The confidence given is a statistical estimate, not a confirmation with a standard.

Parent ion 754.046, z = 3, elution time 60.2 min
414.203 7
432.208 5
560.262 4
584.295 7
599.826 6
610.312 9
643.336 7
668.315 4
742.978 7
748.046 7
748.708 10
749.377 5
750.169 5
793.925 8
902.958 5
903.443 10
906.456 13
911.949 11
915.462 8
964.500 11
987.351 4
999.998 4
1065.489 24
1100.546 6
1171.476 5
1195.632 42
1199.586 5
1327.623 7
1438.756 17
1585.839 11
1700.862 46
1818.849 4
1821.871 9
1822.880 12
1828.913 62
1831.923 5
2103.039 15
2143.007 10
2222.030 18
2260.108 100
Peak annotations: b5-H2O 414.203 | b5 432.208 | b6 560.262 | parent-H2O+++ 748.046 | y16-NH3++ 906.456 | y17++ 964.500 | b10 1065.489 | y11 1195.632 | y13 1438.756 | y14 1585.839 | y15 1700.862 | y16 1828.913 | parent 2260.108
Ranked matches:
#1 ASSSVQDFSRPPPQLVSTSNR | 90%
Formula: C95H154N30O34
Calculated monoisotopic mass: 2259.1244 Da
Protein's organism: Homo sapiens
Specificity: one end was not made by the enzyme

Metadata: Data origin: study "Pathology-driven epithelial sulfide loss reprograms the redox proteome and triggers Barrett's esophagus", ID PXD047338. Source organism: Homo sapiens. Sample details: material: esophageal biopsy. Digestion: trypsin. Measurements were performed with timsTOF Pro 2 as the instrument.